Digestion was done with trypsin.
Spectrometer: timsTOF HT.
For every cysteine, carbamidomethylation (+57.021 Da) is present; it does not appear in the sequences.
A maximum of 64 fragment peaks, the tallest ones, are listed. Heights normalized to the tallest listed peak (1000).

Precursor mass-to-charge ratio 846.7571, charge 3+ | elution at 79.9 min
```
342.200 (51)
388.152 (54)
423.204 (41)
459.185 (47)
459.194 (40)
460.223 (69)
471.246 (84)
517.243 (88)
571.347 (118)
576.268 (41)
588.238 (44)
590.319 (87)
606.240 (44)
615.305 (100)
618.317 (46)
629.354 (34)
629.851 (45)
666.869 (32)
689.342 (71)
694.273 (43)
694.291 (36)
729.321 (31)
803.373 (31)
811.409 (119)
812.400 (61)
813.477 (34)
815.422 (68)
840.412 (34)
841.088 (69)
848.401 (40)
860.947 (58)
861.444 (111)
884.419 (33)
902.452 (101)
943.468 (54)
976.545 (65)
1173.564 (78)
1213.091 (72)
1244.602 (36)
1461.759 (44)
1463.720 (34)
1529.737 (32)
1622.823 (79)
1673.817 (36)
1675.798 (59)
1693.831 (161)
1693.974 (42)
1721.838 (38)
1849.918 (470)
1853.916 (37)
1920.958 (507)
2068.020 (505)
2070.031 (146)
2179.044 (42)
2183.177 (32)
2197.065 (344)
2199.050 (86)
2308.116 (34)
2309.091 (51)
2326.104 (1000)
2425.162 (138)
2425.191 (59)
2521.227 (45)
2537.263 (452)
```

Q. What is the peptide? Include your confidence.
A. LVEEFAEVCEAWVYNKPVEVK
Assignment confidence: firm, 99%

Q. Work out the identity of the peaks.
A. y19 = 2326.104 | y16 = 1920.958 | y17 = 2068.020 | y15 = 1849.918 | y18 = 2197.065 | y20 = 2425.162 | y13++ = 811.409 | y5 = 571.347 | y14++ isotope = 861.444 | a5 = 590.319 | b4 = 471.246 | y20++ = 1213.091 | b6 = 689.342 | precursor-NH3+++ = 841.088 | y8 = 976.545 | y14++ = 860.947 | y19-NH3 = 2309.091 | b3 = 342.200 | b5 = 618.317 | y12 = 1461.759 | y18-H2O = 2179.044 | y19-H2O = 2308.116 | y7 = 813.477 | y11++ = 666.869

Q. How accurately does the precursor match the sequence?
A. Referenced to the computed m/z of 846.7577, the error is -0.7 ppm.